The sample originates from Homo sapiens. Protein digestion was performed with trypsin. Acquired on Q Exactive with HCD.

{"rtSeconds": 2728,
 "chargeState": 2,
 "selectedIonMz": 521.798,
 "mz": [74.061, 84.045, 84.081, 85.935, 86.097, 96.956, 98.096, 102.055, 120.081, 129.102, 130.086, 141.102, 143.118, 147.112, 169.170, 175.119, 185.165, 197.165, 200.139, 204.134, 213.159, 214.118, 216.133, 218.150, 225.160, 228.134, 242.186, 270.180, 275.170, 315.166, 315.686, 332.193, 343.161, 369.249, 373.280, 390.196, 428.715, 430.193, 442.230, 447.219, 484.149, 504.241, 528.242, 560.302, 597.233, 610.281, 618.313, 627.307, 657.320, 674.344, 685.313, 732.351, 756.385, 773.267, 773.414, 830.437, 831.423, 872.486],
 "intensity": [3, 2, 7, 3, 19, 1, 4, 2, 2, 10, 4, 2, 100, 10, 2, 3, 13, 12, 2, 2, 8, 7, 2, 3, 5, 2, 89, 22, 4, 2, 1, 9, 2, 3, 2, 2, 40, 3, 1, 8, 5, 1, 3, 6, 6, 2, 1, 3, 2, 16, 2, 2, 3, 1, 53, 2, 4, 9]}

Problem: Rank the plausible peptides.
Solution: [Carbamidomethyl]-LVVNIDNAK
How sure: 85%
Alternatives: nothing close

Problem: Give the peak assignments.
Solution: 84.08 is imm(K-NH3), 86.10 is imm(L/I), 129.10 is y1-H2O, 130.09 is y1-NH3, 143.12 is a1, 147.11 is y1, 200.14 is y2-H2O, 214.12 is VN internal, 218.15 is y2, 228.13 is NI internal, 242.19 is a2, 270.18 is b2, 315.17 is y3-NH3, 332.19 is y3, 343.16 is NID internal, 369.25 is b3, 430.19 is y4-NH3, 442.23 is VNID internal, 447.22 is y4, 560.30 is y5, 657.32 is y6-NH3, 674.34 is y6, 756.39 is y7-NH3, 773.41 is y7, 872.49 is y8

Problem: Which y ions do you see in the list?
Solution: y1, y2, y3, y4, y5, y6, y7 and y8.